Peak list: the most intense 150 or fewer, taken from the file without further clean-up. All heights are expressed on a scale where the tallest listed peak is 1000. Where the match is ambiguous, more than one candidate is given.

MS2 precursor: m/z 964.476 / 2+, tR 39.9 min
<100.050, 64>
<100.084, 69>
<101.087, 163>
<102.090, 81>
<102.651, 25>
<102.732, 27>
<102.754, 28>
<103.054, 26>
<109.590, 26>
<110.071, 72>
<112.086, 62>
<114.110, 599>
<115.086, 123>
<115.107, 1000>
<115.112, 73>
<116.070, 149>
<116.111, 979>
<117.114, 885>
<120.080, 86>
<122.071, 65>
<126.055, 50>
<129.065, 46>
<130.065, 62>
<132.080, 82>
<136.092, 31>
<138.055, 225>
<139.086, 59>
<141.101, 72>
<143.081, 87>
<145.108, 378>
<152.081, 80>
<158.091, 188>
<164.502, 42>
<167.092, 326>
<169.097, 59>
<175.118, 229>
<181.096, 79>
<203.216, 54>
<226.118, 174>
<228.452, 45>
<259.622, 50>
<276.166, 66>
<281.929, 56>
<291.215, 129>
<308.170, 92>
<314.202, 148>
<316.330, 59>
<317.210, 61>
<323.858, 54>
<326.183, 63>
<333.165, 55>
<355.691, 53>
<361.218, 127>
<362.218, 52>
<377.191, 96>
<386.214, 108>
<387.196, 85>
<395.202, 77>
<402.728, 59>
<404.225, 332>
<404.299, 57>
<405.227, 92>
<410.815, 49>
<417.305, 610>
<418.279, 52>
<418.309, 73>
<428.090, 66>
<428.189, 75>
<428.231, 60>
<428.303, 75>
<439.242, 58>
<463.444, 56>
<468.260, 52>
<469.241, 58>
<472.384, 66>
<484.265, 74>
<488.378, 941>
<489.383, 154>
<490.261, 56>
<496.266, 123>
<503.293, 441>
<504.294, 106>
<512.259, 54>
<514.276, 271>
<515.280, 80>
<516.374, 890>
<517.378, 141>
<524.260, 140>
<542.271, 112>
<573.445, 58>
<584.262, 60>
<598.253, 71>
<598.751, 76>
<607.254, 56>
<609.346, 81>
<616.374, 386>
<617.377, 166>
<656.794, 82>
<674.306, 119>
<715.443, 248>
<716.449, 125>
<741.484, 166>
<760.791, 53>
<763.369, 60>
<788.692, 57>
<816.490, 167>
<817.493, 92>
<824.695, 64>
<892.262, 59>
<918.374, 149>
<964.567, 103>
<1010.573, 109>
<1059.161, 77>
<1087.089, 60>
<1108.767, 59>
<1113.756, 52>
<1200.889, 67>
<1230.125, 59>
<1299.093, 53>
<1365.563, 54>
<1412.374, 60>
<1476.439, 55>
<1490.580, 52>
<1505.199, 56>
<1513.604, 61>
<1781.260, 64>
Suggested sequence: [+144.1021]-YSFC[+57.0215]TDH[+57.0215]TVLVQTR, probability 90%
Modified residues: an iTRAQ 4-plex tag on the N-terminus, carbamidomethylation on C4 and carbamidomethylation on H7 | Molecular formula: C81[13C]3H130N23[15N]O26S | From protein: Fibronectin (FN1, P02751) | Position in protein: 398-411 | Species: Homo sapiens
Fragment matches: y1 = 175.118; y2 = 276.166; y3 = 404.225; y4 = 503.293; y5 = 616.374; y6 = 715.443; y7 = 816.490; y8 = 1010.573; b1 = 308.170; b2 = 395.202; b3 = 542.271; b6 = 918.374; b8^2 = 607.254; b9^2 = 656.794; y1-NH3 = 158.091; y3-H2O = 386.214; y3-NH3 = 387.196; b2-H2O = 377.191; b3-H2O = 524.260; b8-H2O^2 = 598.253; a3 = 514.276; immonium H = 110.071; immonium R-NH3 = 112.086; immonium F = 120.080; intact tag = 145.108; reporter = 114.110; reporter = 115.107; reporter = 115.112; reporter = 116.111; reporter = 117.114; y3 M+1 = 405.227; y4 M+1 = 504.294; a3 M+1 = 515.280; b8-H2O^2 M+1 = 598.751; y5 M+1 = 617.377; y6 M+1 = 716.449; y7 M+1 = 817.493

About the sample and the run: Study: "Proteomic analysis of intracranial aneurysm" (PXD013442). The sample was obtained from Homo sapiens. The study examines the proteomic basis of intracranial aneurysm formation, rupture and subsequent cerebral vasospasm. Pooled brain vessel tissue and serum from three patient subgroups with intracranial aneurysm and a control group without cerebrovascular disorder were compared by iTRAQ labelling, with each run holding all four groups. Recorded for this sample: material: brain vessel tissue; groups in itraq mix: control and three intracranial aneurysm subgroups (pooled). Protease for the digest: trypsin. Instrument: LTQ Orbitrap; fragmentation: HCD.